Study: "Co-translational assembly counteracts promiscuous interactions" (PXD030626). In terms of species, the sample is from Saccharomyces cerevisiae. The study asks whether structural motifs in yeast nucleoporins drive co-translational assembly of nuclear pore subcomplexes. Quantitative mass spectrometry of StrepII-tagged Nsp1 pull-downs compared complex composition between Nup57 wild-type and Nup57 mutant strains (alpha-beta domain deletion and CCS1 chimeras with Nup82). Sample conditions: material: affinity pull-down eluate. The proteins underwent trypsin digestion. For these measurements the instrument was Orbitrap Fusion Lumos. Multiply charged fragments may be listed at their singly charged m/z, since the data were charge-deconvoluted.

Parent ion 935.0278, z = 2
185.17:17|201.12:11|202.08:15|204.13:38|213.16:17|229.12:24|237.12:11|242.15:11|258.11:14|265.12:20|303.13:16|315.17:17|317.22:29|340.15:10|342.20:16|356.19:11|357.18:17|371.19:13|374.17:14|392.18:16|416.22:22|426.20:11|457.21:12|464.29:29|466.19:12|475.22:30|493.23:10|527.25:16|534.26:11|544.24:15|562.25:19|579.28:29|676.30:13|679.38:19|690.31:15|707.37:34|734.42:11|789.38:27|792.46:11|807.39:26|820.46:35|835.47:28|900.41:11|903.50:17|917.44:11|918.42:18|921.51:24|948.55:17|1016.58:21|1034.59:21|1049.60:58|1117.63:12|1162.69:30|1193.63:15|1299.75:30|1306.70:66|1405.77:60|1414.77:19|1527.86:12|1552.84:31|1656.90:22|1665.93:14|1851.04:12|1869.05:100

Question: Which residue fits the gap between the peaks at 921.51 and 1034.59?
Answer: The difference is 113.08, which corresponds to leucine or isoleucine (L/I), residue mass 113.08.

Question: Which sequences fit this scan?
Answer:
1) IVELDHLTITGNVFLGK (secure, 99%)

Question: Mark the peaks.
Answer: 1869.05 is precursor; 1306.70 is b12; 1405.77 is b13; 1049.60 is y10; 204.13 is y2; 820.46 is b7; 707.37 is b6; 1552.84 is b14; 1299.75 is y12; 1162.69 is y11; 464.29 is y4; 317.22 is y3; 835.47 is y8; 921.51 is b8; 229.12 is int VE; 1656.90 is y15; 1016.58 is b9-18; 1034.59 is b9; 679.38 is a6; 1414.77 is y13; 185.17 is a2; 213.16 is b2; 903.50 is b8-18; 948.55 is y9; 342.20 is b3; 1665.93 is b15; 1527.86 is y14; 1117.63 is b10-18; 734.42 is y7; 792.46 is a7; 201.12 is int VE-28

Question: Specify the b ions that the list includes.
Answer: b2, b3, b6, b7, b8, b9, b12, b13, b14 and b15.

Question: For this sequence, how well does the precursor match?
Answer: From the calculated m/z, 935.0277, an error of +0.2 ppm follows.

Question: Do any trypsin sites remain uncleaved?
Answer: The peptide contains none.

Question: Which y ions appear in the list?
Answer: y2, y3, y4, y7, y8, y9, y10, y11, y12, y13, y14 and y15.